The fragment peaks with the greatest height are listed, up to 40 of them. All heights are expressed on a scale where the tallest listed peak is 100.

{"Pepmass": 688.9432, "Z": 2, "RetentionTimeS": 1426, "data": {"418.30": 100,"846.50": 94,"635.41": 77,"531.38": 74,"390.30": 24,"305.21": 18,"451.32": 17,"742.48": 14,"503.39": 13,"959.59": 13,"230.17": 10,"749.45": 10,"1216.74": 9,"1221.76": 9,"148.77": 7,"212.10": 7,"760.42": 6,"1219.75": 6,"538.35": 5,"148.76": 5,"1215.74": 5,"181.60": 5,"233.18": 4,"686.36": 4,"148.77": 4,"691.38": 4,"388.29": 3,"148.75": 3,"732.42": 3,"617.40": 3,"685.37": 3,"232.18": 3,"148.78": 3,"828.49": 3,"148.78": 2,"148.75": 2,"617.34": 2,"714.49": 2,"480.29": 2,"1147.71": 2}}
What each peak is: y1 +K[TMTpro] (451.32); y2 +S (538.35); y3 +P (635.41); y4 +N (749.45); y5 +P (846.50); y6 +I (959.59); b1 +[TMTpro]-L (418.30); b2 +I (531.38); b4 +PN (742.48); y3-H2O (617.40); y4-NH3 (732.42); y5-H2O (828.49); a1 (390.30); a2 (503.39); a4 (714.49); int PN (212.10); tag ion (305.21)
Putative peptide: [TMTpro]-LIPNPSK[TMTpro]
Estimated probability: 0.99
Mods: a TMTpro tag on the N-terminus and a TMTpro tag on K7 | Monoisotopic mass: 1375.8684 Da | Mass error: +2.5 ppm | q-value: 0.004 | Protein match: Ribonuclease P protein subunit p38 (Rpp38, Q80UU2) | Location: 261-267 | Order taken from the database: none

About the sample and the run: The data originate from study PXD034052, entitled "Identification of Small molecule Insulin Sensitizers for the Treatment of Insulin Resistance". Sampled organism(s): Mus musculus. Proteins were digested with trypsin. Mass spectrometer: Orbitrap Eclipse. Fragmentation method: HCD.